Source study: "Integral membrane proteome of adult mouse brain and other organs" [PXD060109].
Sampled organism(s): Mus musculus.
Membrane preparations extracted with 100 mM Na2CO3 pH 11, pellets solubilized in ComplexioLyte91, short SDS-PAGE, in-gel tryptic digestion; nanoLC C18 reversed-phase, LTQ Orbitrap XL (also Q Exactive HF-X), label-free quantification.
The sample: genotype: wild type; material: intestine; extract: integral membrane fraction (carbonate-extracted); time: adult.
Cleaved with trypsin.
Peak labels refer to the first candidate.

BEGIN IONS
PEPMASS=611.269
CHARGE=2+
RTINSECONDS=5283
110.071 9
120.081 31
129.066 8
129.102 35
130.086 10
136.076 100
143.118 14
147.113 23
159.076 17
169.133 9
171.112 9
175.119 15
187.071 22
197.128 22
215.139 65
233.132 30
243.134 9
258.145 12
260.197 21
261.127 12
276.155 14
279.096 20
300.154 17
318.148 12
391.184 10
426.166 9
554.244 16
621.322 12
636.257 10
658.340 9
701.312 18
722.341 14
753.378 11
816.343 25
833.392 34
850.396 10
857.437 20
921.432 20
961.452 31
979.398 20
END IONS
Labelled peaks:
147.113  y1 +K
276.155  y2 +E
391.184  y3 +N[+0.9840]
554.244  y4 +Y
701.312  y5 +F
816.343  y6 +D
979.398  y7 +Y
243.134  b2 +EI
129.102  y1-H2O
130.086  y1-NH3
258.145  y2-H2O
215.139  a2
279.096  int YD
426.166  int YDF
120.081  imm(F)
136.076  imm(Y)
Interpretation: EIYDFYN[+0.9840]EK (near certain, 99%)
Mods: deamidation on N7
Monoisotopic mass: 1220.5237 Da
Explained intensity: 52%
Bond coverage: 7 of 8
From protein: Sucrase-isomaltase, intestinal (Sis, F8VQM5)
Location: 1368-1376
Organism: Mus musculus
Neutral mass: 1220.523 Da